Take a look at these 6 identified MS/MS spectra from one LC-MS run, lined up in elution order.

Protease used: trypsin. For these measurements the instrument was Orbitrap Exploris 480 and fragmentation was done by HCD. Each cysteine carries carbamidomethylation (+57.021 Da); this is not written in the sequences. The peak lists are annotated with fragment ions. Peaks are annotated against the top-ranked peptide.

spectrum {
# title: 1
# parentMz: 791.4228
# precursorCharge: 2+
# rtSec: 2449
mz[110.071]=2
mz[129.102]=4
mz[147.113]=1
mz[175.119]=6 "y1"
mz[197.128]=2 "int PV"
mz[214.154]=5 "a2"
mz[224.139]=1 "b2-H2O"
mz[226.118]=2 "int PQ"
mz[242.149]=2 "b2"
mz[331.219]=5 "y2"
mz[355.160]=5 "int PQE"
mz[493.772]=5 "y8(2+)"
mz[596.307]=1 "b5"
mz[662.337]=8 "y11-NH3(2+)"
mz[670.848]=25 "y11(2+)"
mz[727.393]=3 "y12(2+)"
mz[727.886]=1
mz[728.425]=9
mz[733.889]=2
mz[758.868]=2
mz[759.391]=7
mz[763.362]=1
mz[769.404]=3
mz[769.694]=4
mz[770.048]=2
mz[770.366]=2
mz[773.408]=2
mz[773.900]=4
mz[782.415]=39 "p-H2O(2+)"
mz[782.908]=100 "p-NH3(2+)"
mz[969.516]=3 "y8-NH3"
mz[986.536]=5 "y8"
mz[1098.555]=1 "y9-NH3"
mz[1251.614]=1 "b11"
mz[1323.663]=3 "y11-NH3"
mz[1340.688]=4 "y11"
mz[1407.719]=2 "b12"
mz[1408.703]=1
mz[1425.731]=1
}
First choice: QLPQEPVQTTERR 0.90
Share of listed intensity explained: 83%
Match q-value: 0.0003

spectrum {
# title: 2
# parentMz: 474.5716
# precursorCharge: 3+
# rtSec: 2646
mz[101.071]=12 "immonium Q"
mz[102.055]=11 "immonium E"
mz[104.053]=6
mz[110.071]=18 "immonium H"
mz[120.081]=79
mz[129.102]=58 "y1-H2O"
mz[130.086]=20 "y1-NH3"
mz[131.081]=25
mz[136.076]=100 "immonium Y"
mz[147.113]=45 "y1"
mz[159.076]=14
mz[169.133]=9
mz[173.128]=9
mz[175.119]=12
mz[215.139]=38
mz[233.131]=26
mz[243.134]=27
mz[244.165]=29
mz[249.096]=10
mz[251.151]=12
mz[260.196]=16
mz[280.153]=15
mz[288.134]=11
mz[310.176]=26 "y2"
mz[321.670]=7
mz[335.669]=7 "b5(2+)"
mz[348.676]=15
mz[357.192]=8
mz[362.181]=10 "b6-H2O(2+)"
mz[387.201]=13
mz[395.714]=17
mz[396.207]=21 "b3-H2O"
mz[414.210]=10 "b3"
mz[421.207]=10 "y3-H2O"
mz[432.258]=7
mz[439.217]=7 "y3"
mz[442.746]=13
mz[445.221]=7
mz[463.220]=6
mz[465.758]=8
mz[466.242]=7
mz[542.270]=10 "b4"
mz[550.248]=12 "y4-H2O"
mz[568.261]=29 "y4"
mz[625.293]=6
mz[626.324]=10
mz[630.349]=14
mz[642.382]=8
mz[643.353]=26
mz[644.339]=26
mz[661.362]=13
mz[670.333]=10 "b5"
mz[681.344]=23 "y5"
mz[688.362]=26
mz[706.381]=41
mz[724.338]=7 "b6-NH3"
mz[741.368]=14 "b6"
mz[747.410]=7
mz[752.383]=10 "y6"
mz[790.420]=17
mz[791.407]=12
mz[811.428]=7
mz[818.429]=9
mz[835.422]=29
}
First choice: YLHQQALEEYK 0.99
Share of listed intensity explained: 40%
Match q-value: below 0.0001

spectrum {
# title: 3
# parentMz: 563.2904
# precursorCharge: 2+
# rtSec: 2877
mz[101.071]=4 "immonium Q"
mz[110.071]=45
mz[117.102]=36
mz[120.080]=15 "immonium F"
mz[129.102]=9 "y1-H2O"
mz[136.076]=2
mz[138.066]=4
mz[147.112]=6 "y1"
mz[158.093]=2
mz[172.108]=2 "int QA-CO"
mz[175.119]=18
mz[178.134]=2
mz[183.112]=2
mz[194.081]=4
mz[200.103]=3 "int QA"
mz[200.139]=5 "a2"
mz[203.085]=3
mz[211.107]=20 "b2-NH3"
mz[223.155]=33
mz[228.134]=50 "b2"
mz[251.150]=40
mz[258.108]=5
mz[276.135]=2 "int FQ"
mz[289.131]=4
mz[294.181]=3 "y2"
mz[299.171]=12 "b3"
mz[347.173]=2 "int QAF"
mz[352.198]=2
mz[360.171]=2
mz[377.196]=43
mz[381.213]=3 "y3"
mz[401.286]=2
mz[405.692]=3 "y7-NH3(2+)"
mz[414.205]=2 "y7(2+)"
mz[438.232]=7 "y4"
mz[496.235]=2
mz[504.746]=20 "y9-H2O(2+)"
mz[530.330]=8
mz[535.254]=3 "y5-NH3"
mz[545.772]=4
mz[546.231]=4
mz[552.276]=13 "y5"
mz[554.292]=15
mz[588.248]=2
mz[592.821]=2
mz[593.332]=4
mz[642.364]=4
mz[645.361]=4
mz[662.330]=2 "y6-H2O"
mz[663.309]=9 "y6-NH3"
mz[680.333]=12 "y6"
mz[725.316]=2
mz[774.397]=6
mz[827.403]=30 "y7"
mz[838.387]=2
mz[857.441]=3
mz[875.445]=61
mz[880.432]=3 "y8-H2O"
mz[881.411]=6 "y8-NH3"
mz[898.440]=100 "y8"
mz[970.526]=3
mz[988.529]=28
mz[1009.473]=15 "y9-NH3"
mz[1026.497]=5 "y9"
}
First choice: VQAFQNGSFK 0.99
Share of listed intensity explained: 48%
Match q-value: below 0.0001
Probable co-eluting peptide: HLTEDEILR, charge 2, m/z 563.30; its peaks: 175.12 is y1, 251.15 is b2, 352.20 is b3, 401.29 is y3, 530.33 is y4, 774.40 is y6, 838.39 is b7, 875.45 is y7, 988.53 is y8

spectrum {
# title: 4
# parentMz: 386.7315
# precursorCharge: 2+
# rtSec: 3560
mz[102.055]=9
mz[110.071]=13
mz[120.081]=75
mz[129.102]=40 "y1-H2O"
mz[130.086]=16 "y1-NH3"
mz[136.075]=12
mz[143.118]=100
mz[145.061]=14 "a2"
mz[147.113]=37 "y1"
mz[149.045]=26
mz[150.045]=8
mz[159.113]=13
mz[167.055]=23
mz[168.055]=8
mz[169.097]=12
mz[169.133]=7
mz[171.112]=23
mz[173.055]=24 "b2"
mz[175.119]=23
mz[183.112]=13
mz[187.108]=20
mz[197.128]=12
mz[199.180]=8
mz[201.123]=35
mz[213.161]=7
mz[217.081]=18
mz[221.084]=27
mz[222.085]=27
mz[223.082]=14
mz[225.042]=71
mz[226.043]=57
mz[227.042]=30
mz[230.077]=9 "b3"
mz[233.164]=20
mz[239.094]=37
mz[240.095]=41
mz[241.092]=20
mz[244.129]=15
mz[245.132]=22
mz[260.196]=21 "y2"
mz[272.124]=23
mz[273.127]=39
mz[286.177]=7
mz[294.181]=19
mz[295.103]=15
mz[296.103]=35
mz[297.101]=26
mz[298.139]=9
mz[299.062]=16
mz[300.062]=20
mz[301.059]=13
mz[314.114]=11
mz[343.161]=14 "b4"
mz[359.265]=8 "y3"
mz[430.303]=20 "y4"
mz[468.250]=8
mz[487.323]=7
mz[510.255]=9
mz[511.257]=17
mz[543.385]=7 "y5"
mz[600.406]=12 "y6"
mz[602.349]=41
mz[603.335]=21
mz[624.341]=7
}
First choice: DGGLAVLK 0.90
Share of listed intensity explained: 16%
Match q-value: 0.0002

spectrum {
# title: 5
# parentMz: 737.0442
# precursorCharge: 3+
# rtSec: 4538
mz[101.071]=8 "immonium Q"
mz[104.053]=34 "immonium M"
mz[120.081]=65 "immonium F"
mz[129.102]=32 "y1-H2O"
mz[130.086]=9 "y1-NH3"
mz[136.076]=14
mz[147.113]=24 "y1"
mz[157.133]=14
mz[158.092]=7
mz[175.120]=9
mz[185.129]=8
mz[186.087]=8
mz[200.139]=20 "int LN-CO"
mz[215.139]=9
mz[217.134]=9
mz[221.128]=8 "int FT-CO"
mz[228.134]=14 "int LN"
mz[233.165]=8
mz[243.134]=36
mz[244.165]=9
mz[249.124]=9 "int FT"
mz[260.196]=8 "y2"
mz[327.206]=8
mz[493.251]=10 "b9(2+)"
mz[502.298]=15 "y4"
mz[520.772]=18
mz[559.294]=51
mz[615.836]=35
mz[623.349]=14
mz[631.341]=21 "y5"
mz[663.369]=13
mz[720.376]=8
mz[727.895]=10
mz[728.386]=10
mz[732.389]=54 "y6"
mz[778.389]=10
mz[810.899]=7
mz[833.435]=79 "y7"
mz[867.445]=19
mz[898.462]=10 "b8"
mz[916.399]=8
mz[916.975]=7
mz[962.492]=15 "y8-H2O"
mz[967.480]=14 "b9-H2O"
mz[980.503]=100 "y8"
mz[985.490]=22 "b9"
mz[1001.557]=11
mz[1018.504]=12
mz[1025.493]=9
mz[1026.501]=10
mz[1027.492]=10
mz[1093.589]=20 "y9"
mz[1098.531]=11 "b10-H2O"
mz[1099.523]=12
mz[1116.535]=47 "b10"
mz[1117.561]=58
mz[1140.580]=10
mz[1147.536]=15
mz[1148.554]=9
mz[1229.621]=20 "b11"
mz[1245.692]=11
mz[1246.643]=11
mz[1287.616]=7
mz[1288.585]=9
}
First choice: IDKLNQADSMIFTTENQLK 0.99
Share of listed intensity explained: 55%
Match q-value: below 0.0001

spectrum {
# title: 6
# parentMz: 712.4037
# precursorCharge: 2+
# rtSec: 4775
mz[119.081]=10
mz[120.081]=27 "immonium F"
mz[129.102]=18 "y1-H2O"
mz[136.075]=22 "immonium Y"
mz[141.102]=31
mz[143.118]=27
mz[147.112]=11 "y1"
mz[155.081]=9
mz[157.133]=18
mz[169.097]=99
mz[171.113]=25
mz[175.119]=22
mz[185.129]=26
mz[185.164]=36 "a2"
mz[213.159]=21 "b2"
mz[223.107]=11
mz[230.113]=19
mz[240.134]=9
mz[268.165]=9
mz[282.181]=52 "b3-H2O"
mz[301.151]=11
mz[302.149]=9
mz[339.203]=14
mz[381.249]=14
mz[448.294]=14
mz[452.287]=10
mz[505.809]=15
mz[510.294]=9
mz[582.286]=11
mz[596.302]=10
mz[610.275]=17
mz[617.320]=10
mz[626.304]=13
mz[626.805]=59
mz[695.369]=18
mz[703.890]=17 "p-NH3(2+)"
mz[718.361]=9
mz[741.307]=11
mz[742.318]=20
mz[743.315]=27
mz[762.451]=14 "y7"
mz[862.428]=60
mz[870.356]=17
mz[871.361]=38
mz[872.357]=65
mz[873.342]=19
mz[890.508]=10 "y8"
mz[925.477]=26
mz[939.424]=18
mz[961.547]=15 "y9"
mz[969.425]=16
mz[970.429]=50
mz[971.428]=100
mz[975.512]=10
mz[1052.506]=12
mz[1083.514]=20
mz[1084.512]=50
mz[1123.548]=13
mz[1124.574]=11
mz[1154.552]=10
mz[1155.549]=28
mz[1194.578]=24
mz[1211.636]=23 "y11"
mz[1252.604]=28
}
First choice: LVSYAQGFAVLQK 0.90
Share of listed intensity explained: 18%
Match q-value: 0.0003
Probable co-eluting peptide: VAPAIVEMGCFAR, charge 2, m/z 710.86; its peaks: 171.11 is b2, 175.12 is y1, 268.17 is b3, 339.20 is b4, 452.29 is b5, 610.28 is y5, 870.36 is y7, 969.43 is y8